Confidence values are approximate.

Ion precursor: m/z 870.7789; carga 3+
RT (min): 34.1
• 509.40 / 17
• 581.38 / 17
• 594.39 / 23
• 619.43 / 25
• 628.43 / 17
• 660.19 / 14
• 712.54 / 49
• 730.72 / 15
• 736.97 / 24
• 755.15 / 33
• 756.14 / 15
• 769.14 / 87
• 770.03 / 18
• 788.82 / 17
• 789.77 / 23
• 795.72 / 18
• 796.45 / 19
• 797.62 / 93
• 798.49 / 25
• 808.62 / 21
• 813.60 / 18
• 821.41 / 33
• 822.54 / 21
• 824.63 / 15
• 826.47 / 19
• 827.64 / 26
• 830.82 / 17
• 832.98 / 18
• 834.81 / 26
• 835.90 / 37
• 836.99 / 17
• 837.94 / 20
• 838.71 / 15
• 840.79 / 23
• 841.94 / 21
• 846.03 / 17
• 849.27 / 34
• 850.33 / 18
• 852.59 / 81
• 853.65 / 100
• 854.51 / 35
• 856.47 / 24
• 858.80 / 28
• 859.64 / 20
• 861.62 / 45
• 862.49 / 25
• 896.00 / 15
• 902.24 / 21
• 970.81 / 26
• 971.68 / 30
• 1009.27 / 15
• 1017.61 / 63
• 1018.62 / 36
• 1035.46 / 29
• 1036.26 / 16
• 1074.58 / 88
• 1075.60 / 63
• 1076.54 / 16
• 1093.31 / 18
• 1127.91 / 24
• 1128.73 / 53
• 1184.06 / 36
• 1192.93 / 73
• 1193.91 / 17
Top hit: LLEGEEHRLC[Carbamidomethyl]EGIGPVNISVSSSK, secure, 99%
Error: +1.1 ppm; Explained intensity: 38%; Bonds covered: 10 of 23; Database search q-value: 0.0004; Precursor neutral mass: 2609.315 Da
Peaks accounted for: {"b14++": 797.62, "y11+": 1074.58, "b13++": 769.14, "y22++": 1192.93, "y10+": 1017.61, "y11+ 13C": 1075.60, "b12++": 712.54, "y10+ 13C": 1018.62, "y8+": 821.41, "y18++": 970.81, "b10++": 619.43, "y6+ or y12++": 594.39, "y8+ 13C": 822.54, "y17++": 902.24, "y10++": 509.40, "b15++": 846.03, "b18++": 1009.27}

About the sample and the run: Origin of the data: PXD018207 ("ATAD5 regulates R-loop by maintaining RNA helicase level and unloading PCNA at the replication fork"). Species of origin: Homo sapiens. Sample conditions: strain: HEK293T; material: nuclear extract; extract: Strep-Tactin pull-down. Cleavage enzyme: trypsin. The measurements used Orbitrap Fusion Lumos as the mass spectrometer and CID for fragmentation. MS2 resolution: low (0.5 m/z tolerance).